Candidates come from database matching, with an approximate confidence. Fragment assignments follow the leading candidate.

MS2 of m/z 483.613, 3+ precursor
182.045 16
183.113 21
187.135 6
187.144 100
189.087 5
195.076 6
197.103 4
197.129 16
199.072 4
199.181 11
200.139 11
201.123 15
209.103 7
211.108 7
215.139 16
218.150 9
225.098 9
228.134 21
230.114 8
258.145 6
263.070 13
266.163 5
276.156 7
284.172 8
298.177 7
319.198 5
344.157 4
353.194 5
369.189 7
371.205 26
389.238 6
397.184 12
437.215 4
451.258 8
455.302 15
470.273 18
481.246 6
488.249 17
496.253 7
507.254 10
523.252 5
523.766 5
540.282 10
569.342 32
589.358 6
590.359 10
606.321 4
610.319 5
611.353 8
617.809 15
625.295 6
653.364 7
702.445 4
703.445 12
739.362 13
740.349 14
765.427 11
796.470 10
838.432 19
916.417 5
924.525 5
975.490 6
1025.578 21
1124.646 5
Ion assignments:
284.172	y2 +HK
371.205	y3 +S
470.273	y4 +V
569.342	y5 +V
796.470	y7 +NI
924.525	y8 +Q
1025.578	y9 +T
1124.646	y10 +V
611.353	y11^2 +P
228.134	b2 +IN
653.364	b6
266.163	y2-H2O
353.194	y3-H2O
211.108	b2-NH3
200.139	a2
298.177	PVT internal
344.157	TQN internal
540.282	PVTQN internal
Proposed peptide: INPVTQNIVVSHK 0.99
Modifications: none; Monoisotopic mass: 1447.8147 Da; Protein: 30S ribosomal protein S1 (rpsA, Q8KFN4); Neutral mass: 1447.817 Da

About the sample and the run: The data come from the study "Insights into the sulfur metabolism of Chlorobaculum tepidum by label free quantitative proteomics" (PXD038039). Sample: Chlorobaculum tepidum TLS. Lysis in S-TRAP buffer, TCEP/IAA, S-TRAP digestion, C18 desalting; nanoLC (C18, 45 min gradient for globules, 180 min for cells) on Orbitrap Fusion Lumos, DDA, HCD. Sample details: material: whole cell lysate; time: 40 hours post incubation. Cleavage enzyme: trypsin. Fragmentation type: HCD.